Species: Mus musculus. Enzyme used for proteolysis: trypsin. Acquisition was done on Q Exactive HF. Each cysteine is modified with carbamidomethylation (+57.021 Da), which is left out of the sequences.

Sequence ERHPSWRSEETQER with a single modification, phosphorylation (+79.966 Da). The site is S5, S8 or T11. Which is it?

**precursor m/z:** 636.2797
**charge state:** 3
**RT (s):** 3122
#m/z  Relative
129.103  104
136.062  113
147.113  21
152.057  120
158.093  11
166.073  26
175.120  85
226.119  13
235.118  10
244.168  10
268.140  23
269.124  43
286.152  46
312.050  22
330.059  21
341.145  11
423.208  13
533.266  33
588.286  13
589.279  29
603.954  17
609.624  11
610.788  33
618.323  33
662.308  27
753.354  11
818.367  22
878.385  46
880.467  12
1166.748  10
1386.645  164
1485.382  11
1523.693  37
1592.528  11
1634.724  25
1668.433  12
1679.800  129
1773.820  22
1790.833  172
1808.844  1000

Putting the modification on S5 matches y9(2+) at 610.788 and y7 at 878.385; putting it on S8 does not. y4 at 533.266, y9(2+) at 610.788 and y7 at 878.385 can be explained by S5 but not by T11. The residue carrying it is S5: ERHPS(+79.97)WRSEETQER.

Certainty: very strong
Fragment matches: 158.09 (y1-NH3); 175.12 (y1); 268.14 (b2-H2O); 269.12 (b2-NH3); 286.15 (b2); 423.21 (b3); 533.27 (y4); 589.28 (b5-H3PO4); 610.79 (y9(2+)); 662.31 (y5); 753.35 (b12-H3PO4(2+)); 878.39 (y7); 1386.65 (y11-H3PO4); 1523.69 (y12-H3PO4); 1634.72 (b13-H3PO4); 1679.80 (y13-H3PO4)